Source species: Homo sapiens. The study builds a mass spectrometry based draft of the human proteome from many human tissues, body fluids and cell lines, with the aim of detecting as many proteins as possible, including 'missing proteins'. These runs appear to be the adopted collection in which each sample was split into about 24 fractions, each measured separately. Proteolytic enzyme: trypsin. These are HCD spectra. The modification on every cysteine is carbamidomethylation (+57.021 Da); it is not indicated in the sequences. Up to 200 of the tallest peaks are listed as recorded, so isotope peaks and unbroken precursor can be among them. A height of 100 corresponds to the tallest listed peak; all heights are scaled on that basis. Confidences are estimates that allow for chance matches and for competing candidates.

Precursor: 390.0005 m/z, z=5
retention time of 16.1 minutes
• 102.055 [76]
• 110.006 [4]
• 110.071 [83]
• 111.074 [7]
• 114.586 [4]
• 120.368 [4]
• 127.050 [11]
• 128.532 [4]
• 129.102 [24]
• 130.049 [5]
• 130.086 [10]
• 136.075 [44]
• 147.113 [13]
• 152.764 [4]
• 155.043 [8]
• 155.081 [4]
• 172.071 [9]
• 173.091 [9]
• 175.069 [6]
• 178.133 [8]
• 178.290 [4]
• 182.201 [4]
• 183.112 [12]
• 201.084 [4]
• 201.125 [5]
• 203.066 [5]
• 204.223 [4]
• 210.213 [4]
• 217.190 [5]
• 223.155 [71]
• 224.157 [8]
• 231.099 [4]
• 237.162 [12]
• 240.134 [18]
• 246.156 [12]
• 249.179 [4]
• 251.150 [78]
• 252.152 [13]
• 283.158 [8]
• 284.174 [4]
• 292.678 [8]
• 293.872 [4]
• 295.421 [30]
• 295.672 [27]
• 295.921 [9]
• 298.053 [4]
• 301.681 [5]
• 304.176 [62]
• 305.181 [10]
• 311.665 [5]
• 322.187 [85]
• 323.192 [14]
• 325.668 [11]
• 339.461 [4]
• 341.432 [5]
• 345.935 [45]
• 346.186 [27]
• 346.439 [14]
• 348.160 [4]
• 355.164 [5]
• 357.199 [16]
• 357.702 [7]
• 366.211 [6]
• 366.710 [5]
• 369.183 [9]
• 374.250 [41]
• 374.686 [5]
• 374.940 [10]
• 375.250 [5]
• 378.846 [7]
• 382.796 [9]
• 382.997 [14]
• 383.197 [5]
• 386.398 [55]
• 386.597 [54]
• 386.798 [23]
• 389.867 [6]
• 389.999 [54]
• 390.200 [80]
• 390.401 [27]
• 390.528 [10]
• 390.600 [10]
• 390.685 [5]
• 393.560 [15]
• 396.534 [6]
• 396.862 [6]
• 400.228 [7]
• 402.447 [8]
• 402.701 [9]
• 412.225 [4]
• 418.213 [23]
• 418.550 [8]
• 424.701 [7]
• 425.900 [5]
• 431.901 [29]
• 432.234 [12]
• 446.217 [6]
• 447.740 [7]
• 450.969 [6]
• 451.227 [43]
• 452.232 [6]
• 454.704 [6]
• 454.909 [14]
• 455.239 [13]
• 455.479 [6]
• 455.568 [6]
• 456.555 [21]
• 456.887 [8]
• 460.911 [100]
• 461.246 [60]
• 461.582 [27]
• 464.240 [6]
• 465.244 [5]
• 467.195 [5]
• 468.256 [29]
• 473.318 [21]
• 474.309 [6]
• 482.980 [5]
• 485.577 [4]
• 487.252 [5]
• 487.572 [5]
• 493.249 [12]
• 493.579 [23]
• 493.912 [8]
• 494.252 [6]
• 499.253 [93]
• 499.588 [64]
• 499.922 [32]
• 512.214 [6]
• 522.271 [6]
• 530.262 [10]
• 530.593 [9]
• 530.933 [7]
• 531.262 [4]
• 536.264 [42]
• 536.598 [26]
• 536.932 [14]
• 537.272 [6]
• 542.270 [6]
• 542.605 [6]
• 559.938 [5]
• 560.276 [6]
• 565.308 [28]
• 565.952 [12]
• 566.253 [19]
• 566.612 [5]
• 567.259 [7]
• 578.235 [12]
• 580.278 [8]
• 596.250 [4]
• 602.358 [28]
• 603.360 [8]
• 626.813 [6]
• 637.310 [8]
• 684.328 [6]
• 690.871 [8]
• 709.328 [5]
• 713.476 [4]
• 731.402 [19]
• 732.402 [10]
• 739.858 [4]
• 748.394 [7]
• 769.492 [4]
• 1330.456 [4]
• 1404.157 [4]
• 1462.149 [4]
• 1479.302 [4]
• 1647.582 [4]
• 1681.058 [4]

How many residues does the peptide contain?
It has 16 residues.

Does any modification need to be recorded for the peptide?
None to report.

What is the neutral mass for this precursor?
1944.966 Da, found by subtracting 1.00728 from the m/z and multiplying the difference by 5.

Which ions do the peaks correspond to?
y1 = 147.11 | y3 = 374.25 | y4 = 473.32 | y4++ = 237.16 | y5 = 602.36 | y5++ = 301.68 | y6 = 731.40 | y6++ = 366.21 | y7++ = 447.74 | y9+++ = 393.56 | y10+++ = 431.90 | y11++ = 690.87 | y11+++ = 460.91 | y12+++ = 499.25 | y13+++ = 542.27 | y14+++ = 565.95 | b2 = 251.15 | b3 = 322.19 | b4 = 451.23 | b5 = 566.25 | y1-H2O = 129.10 | y1-NH3 = 130.09 | y5-H2O++ = 292.68 | y6-H2O++ = 357.20 | y12-NH3++ = 739.86 | b3-H2O = 304.18 | a2 = 223.16 | precursor-H2O^5 = 386.40 | precursor-NH3^5 = 386.60 | precursor^5 = 390.00 | int DS-CO = 175.07 | int DS = 203.07 | int DRK = 400.23 | imm. E = 102.06 | imm. H = 110.07 | imm. Y = 136.08 | imm. H isotope = 111.07 | a2 isotope = 224.16 | b2 isotope = 252.15 | b3-H2O isotope = 305.18 | b3 isotope = 323.19 | y6-H2O++ isotope = 357.70 | y6++ isotope = 366.71 | y3 isotope = 375.25 | precursor-NH3^5 isotope = 386.80 | precursor^5 isotope = 390.20 | precursor^5 2nd isotope = 390.40 | precursor^5 3rd isotope = 390.60 | y10+++ isotope = 432.23 | b4 isotope = 452.23 | y11+++ isotope = 461.25 | y11+++ 2nd isotope = 461.58 | y12+++ isotope = 499.59 | y12+++ 2nd isotope = 499.92 | y13+++ isotope = 542.61 | b5 isotope = 567.26 | y5 isotope = 603.36 | y6 isotope = 732.40

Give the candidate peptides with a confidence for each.
* HIAEDSDRKYEEVARK, probability 99%